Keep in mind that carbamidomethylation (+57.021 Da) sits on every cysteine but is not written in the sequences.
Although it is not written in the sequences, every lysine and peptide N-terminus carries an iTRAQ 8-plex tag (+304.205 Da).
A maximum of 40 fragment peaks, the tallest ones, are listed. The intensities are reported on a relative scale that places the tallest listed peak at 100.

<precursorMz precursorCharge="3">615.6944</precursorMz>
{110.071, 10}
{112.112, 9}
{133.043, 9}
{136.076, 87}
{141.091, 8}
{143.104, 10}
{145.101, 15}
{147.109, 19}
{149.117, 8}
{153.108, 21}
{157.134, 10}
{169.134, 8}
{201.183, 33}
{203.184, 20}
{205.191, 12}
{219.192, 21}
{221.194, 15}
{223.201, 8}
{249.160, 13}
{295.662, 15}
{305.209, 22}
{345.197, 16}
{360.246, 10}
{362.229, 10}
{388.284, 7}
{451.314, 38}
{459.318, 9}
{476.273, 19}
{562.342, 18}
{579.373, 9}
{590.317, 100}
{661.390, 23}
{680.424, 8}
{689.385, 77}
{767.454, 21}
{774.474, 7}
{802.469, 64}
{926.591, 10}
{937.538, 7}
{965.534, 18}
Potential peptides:
#1 GNNVLYISTQK (99%)
PTMs: only the fixed ones; Monoisotopic mass: 1844.0617 Da; Intensity explained: 63%; Order not shown by the fragments: none
Ions assigned:
ion	m/z
y1	451.31
y2	579.37
y3	680.42
y4	767.45
b1	362.23
b2	476.27
b3	590.32
b4	689.39
b5	802.47
b6	965.53
y2-NH3	562.34
a4	661.39
a5	774.47
a6	937.54
imm(Y)	136.08
whole tag	305.21

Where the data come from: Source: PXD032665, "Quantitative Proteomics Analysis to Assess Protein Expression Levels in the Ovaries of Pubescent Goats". In terms of species, the sample is from Capra hircus. The sample: strain: Anhui white goat; material: ovary; itraq mix: prepubertal and pubertal ovaries. Protease for the digest: trypsin. Instrument: Q Exactive HF.